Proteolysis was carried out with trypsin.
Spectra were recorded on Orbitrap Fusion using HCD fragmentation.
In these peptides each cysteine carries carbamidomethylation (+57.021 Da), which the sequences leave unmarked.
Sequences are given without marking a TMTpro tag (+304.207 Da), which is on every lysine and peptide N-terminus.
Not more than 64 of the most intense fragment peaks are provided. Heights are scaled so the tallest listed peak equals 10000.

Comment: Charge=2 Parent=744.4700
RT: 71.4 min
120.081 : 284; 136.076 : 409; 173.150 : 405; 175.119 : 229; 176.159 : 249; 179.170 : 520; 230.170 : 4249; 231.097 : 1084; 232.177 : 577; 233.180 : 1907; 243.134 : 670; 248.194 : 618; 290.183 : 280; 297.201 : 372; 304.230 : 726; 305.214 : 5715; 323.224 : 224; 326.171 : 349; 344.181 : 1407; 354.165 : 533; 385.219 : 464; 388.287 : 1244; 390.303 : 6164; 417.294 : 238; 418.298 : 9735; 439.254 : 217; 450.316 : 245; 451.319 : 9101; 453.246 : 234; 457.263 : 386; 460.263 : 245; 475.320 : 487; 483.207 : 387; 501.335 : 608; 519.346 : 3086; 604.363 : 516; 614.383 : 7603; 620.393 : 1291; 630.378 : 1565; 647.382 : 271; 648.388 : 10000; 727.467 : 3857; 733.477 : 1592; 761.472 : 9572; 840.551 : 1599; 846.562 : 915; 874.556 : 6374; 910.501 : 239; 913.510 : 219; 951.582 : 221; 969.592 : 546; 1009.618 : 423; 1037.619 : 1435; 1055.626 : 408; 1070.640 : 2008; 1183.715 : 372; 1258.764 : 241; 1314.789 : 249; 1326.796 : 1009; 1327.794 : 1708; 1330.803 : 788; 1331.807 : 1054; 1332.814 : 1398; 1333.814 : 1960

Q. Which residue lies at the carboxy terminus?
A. Lysine, symbol K.

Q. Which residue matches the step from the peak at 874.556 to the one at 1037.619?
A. The step is 163.063; tyrosine (Y) has residue mass 163.063 and matches it.

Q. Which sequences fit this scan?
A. ITELLYK, fairly high, 85%; LTEILYK, very low, 10%

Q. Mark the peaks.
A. 648.388 b3; 418.298 b1; 761.472 b4; 451.319 y1; 614.383 y2; 874.556 b5; 390.303 a1; 305.214 intact tag; 727.467 y3; 519.346 b2; 1070.640 y6; 840.551 y4; 733.477 a4; 630.378 b3-H2O; 1037.619 b6; 344.181 internal-TEL; 620.393 a3; 231.097 internal-TE; 846.562 a5; 243.134 internal-EL; 501.335 b2-H2O; 969.592 y5; 1009.618 a6; 136.076 imm. Y; 457.263 internal-TELL; 326.171 internal-TEL-H2O; 951.582 y5-H2O

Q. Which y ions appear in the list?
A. y1, y2, y3, y4, y5 and y6.

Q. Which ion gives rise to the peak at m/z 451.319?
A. m/z 451.319 = y1; the last residue (K), charge 1+.